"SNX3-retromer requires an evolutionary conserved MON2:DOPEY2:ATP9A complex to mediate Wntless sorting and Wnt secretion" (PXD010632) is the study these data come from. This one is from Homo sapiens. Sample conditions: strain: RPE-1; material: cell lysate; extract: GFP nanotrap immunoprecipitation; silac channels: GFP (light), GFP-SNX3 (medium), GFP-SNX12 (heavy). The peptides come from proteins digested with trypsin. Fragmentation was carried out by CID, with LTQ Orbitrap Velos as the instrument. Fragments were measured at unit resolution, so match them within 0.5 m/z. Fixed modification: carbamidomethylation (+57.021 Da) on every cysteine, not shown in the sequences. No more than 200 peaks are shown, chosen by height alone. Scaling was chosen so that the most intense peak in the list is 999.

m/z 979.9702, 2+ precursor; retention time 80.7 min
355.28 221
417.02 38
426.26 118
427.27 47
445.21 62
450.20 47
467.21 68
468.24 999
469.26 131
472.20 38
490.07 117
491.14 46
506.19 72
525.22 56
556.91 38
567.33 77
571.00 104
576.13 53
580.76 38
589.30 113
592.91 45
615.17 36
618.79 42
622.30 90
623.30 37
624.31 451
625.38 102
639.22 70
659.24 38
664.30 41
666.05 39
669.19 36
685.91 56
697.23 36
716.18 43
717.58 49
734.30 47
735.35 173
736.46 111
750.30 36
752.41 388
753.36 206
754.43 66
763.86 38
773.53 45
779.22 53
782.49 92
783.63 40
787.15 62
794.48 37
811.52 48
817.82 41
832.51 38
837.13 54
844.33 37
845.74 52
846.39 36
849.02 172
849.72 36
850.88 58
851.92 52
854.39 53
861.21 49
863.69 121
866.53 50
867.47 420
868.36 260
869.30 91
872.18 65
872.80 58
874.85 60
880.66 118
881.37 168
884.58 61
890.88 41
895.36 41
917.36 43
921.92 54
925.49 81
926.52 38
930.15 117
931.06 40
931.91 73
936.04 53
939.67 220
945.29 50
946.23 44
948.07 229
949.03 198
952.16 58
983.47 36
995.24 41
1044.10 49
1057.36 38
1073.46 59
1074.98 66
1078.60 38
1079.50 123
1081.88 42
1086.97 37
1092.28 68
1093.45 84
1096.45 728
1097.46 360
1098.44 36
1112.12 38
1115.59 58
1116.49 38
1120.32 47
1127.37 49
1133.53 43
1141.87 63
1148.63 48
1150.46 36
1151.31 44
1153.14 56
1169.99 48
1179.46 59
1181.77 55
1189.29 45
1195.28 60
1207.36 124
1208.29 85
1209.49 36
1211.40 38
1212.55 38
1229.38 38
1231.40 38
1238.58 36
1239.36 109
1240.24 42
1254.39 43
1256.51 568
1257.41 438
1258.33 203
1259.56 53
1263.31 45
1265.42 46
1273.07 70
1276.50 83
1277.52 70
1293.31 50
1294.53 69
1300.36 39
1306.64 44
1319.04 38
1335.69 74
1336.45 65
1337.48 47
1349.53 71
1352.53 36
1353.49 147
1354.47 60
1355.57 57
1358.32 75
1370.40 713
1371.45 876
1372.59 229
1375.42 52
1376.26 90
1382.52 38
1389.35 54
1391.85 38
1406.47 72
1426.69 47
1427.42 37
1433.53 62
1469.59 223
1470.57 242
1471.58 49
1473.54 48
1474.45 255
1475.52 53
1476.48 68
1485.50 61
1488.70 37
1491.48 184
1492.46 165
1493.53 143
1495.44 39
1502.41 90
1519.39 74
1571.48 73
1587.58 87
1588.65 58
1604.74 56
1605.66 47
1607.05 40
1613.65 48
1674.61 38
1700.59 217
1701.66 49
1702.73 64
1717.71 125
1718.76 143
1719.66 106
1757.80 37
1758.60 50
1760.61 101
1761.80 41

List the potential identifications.
  VVSGM(ox)VNCNDDQGVLLGR(+10) (confident, 99%)

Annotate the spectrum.
y3 = 355.28 | y4 = 468.24 | y5 = 567.33 | y6 = 624.31 | y7 = 752.41 | y8 = 867.47 | y10 = 1096.45 | y11 = 1256.51 | y12 = 1370.40 | y13 = 1469.59 | y16 = 1760.61 | b5 = 490.07 | b6 = 589.30 | b10 = 1092.28 | b11 = 1207.36 | b14 = 1491.48 | b16 = 1717.71 | y4-H2O = 450.20 | y10-NH3 = 1079.50 | y12-H2O = 1352.53 | y12-NH3 = 1353.49 | b5-H2O = 472.20 | b13-NH3 = 1375.42 | b14-H2O = 1473.54 | b14-NH3 = 1474.45 | b15-NH3 = 1587.58 | b16-NH3 = 1700.59 | y7-NH3 or y13²⁺ = 735.35 | y4+i = 469.26 | b5+i = 491.14 | y6+i = 625.38 | y7+i = 753.36 | y8+i = 868.36 | y10+i = 1097.46 | b11+i = 1208.29 | y11+i = 1257.41 | y12-NH3+i = 1354.47 | y13+i = 1470.57 | b14-NH3+i = 1475.52 | b14+i = 1492.46 | b15-NH3+i = 1588.65 | b16-NH3+i = 1701.66 | b16+i = 1718.76 | y16+i = 1761.80

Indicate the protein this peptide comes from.
Protein-glutamine gamma-glutamyltransferase 2 (TGM2, P21980), residues 223 to 240.

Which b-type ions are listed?
b5, b6, b10, b11, b14 and b16.